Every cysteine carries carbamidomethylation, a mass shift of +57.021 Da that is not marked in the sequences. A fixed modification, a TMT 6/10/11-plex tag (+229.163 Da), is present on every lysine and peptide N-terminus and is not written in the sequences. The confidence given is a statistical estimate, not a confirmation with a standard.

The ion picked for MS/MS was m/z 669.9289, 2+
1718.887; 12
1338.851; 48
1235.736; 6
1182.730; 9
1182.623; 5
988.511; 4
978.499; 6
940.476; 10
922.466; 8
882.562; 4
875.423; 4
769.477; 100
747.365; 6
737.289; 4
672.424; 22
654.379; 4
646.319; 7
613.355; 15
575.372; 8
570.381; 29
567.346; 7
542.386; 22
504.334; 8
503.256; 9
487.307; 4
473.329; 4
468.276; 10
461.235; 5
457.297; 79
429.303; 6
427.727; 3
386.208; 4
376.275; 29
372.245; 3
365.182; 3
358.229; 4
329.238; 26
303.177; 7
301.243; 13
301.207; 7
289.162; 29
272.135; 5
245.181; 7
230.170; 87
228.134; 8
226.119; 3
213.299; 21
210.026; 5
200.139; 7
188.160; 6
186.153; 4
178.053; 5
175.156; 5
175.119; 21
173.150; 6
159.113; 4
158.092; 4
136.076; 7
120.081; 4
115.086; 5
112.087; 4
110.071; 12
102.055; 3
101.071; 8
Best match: VQIPPAQK
How sure: 99%
PTMs: only the fixed ones | Molecular formula: C56[13C]8H109N13[15N]2O15 | Cleavages seen: 7 of 7 | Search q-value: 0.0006 | Protein match: Pleckstrin homology domain-containing family A member 6 (PLEKHA6, Q9Y2H5) | Residues: 159-166 | Organism: Homo sapiens | Order not fixed by the main ion series: none
Matched peaks: 769.477 = y5, 230.170 = intact tag, 457.297 = b2, 1338.851 = parent, 376.275 = y1, 570.381 = b3, 329.238 = b1, 672.424 = y4, 542.386 = a3, 301.243 = a1, 504.334 = y2, 101.071 = Imm-Q, 575.372 = y3, 429.303 = a2, 487.307 = y2-NH3, 882.562 = y6

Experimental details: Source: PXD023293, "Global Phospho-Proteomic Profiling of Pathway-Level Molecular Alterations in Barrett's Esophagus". The biological material was derived from Homo sapiens. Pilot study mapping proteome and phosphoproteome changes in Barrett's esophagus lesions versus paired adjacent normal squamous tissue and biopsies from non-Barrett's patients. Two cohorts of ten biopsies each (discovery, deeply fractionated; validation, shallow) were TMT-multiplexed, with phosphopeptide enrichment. Peptides were produced with trypsin as the protease. The mass spectrometer was Q Exactive HF-X. The software merged each recognised isotope cluster into one peak at charge 1.